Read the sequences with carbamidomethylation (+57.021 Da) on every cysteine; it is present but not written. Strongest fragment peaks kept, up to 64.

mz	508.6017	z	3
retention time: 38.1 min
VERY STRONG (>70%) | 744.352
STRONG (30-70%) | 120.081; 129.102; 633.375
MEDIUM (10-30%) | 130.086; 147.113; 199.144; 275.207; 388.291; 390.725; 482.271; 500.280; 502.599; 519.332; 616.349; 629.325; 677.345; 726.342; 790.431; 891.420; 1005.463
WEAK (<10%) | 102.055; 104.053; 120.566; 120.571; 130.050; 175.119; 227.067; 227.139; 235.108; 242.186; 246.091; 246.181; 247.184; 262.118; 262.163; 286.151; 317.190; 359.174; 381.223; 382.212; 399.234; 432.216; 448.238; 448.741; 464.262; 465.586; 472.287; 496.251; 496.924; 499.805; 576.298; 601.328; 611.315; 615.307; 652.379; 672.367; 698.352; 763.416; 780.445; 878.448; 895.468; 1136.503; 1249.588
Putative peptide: ERITEDFNMLKK
How sure: 0.99
Mods: none; Formula: C66H110N18O21S; Monoisotopic mass: 1522.7814 Da; Share of listed intensity explained: 82%; Source protein: Mitotic chromosome and X-chromosome-associated protein mix-1 (mix-1, Q09591); Residues: 1021-1032; Residues the ladder does not order: none
Fragment annotation: 147.113 -> y1, 275.207 -> y2, 388.291 -> y3, 519.332 -> y4, 633.375 -> y5, 317.190 -> y5(2+), 780.445 -> y6, 390.725 -> y6(2+), 895.468 -> y7, 448.238 -> y7(2+), 465.586 -> y11(3+), 286.151 -> b2, 399.234 -> b3, 500.280 -> b4, 629.325 -> b5, 744.352 -> b6, 891.420 -> b7, 1005.463 -> b8, 1136.503 -> b9, 1249.588 -> b10, 129.102 -> y1-H2O, 130.086 -> y1-NH3, 616.349 -> y5-NH3, 763.416 -> y6-NH3, 878.448 -> y7-NH3, 381.223 -> b3-H2O, 382.212 -> b3-NH3, 482.271 -> b4-H2O, 611.315 -> b5-H2O, 726.342 -> b6-H2O, 102.055 -> a1, 472.287 -> a4, 601.328 -> a5, 502.599 -> precursor-H2O(3+), 242.186 -> int. LK, 246.091 -> int. NM, 262.118 -> int. FN, 359.174 -> int. NML, 104.053 -> imm. M, 120.081 -> imm. F, 448.741 -> y7(2+)+i

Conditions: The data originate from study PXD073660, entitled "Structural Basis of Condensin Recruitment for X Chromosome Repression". The sample comes from Caenorhabditis elegans. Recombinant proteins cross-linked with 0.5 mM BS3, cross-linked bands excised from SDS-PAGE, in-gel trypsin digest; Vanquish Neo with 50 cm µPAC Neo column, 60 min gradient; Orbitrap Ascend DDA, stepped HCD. The digest was prepared with trypsin. Run on Orbitrap Ascend.